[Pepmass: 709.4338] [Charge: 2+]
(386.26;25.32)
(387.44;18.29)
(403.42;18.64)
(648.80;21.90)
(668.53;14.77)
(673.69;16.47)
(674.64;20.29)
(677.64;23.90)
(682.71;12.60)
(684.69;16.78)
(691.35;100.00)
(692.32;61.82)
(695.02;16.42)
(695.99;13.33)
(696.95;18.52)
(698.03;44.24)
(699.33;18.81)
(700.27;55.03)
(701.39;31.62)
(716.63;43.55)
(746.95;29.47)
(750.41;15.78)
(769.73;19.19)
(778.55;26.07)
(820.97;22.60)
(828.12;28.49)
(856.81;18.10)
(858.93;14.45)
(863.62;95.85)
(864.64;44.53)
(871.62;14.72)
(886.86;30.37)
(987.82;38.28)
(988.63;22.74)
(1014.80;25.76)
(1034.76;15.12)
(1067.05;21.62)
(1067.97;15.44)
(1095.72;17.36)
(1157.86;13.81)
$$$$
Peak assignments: 716.63 y6+; 886.86 y8+ +GL; 987.82 y9+ +T; 1157.86 y11+ +GI; 684.69 b7-H2O+; 403.42 a4+; 700.27 parent-H2O++; 988.63 y9+ 13C
Interpretation: FIGITGLPLAIFR (confidence 0.90)
Molecular formula: C70H112N16O15
Bond coverage: 4 of 12
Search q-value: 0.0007
Observed mass: 1416.853 Da
Residues the ladder does not order: F1-I2, G3-I4, G6-L7, P8-R13

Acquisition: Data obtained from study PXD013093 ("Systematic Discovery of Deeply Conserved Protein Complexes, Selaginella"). Sampled organism(s): Selaginella moellendorffii. Sample conditions: run type: fraction series; material: green tissue; extract: native protein extract, size exclusion chromatography; fraction: SEC fraction 05. Digestion of the proteins employed trypsin. Tandem mass spectra were obtained on Orbitrap Fusion Lumos. Fragment tolerance: 0.5 m/z.